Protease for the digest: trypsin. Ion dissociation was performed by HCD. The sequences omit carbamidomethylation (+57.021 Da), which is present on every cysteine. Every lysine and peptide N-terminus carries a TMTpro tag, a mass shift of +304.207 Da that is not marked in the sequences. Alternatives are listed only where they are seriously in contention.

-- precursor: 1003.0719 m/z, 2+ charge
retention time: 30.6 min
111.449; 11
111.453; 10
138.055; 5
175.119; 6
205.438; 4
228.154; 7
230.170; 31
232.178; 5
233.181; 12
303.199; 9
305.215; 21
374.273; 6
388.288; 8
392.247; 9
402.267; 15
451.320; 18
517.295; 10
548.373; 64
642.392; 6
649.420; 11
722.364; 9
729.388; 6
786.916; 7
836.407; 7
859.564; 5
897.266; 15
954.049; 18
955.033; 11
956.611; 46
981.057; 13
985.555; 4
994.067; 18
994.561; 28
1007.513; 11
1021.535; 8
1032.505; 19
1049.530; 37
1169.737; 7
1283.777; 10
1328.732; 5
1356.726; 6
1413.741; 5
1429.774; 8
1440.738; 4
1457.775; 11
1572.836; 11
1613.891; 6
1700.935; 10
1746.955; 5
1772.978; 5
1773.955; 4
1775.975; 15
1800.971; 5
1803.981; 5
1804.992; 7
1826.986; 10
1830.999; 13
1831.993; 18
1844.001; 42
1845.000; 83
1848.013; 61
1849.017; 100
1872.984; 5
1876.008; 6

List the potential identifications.
SSNENGRPPLTPK 0.99

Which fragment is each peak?
305.215 -> whole tag | 392.247 -> b1 | 451.320 -> y1 | 548.373 -> y2 | 642.392 -> y9++ | 649.420 -> y3 | 722.364 -> b4 | 729.388 -> b11++ | 836.407 -> b5 | 859.564 -> y5 | 956.611 -> y6 | 994.067 -> precursor-H2O++ | 994.561 -> precursor-NH3++ | 1021.535 -> a7 | 1032.505 -> b7-NH3 | 1049.530 -> b7 | 1169.737 -> y8 | 1283.777 -> y9 | 1328.732 -> a10 | 1356.726 -> b10 | 1429.774 -> a11 | 1440.738 -> b11-NH3 | 1457.775 -> b11 | 1613.891 -> y12

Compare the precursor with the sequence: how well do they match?
The calculated m/z equals 1003.0697; accordingly, the error equals +2.2 ppm.

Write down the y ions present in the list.
y1, y2, y3, y5, y6, y8, y9 and y12.

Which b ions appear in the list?
b1, b4, b5, b7, b10 and b11.